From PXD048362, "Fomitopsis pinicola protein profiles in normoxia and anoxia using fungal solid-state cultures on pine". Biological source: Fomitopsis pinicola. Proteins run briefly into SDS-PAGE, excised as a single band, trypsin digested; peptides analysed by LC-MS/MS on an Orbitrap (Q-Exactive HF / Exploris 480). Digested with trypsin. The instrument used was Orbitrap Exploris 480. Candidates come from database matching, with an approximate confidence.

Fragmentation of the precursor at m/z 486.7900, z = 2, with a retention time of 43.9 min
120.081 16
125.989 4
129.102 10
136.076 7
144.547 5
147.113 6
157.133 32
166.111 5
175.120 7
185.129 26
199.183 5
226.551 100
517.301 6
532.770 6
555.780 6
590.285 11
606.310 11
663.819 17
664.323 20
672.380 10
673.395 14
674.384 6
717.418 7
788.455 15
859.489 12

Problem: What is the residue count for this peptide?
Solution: Number of residues: 10.

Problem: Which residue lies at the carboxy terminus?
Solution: Residue: lysine (K).

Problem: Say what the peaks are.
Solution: 147.113 [y1 +K] | 517.301 [y5] | 717.418 [y7 +SL] | 788.455 [y8 +A] | 859.489 [y9 +A] | 185.129 [b2 +IA] | 129.102 [y1-H2O] | 157.133 [a2]

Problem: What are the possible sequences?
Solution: IAASLGDVVK
Conf.: confident, 99%

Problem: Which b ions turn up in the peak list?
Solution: b2.

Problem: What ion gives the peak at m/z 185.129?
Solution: You are looking at b2 at m/z 185.129, which corresponds to the first 2 residues (IA), charge 1+.

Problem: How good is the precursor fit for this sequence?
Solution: The theoretical m/z is 486.7898, which gives an error of +0.3 ppm.

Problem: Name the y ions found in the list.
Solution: y1, y5, y7, y8 and y9.